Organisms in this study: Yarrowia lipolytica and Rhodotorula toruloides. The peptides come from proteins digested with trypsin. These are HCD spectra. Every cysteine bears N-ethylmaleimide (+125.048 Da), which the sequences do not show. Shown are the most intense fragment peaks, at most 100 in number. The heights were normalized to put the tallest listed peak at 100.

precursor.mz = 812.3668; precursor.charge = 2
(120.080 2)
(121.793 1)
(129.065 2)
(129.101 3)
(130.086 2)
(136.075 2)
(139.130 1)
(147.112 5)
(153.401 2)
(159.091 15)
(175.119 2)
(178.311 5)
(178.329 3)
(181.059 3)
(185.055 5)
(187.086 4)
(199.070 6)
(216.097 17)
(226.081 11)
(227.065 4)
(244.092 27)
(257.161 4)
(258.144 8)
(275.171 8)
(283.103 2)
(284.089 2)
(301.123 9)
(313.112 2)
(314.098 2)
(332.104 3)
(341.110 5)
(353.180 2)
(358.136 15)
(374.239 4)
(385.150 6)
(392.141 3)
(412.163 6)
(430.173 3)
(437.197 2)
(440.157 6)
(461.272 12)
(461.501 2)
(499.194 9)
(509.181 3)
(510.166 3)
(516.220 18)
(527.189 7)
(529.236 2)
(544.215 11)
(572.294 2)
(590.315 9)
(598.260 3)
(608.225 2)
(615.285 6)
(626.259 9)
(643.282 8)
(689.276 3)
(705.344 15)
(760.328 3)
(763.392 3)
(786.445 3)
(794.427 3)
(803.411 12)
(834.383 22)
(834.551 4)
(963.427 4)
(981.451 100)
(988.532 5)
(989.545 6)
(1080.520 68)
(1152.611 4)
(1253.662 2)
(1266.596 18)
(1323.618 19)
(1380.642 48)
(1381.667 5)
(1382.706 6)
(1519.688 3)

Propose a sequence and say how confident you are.
1) NEGGWVFEDESVQK | very strong

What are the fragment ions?
F immonium at 120.080; y1-H2O at 129.101; y1-NH3 at 130.086; y1 at 147.112; W immonium at 159.091; a2 at 216.097; b2-H2O at 226.081; b2-NH3 at 227.065; b2 at 244.092; y2-H2O at 257.161; y2-NH3 at 258.144; y2 at 275.171; b3-H2O at 283.103; b3-NH3 at 284.089; b4-NH3 at 341.110; b4 at 358.136; y3 at 374.239; int. EGGW at 430.173; y4 at 461.272; a5 at 516.220; b5-NH3 at 527.189; b5 at 544.215; y5 at 590.315; a6 at 615.285; b6-NH3 at 626.259; b6 at 643.282; y6 at 705.344; y7 at 834.383; y8 at 981.451; y9 at 1080.520; y10 at 1266.596; y11 at 1323.618; y12 at 1380.642

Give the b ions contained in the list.
b2, b4, b5 and b6.

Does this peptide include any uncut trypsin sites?
Count: 0.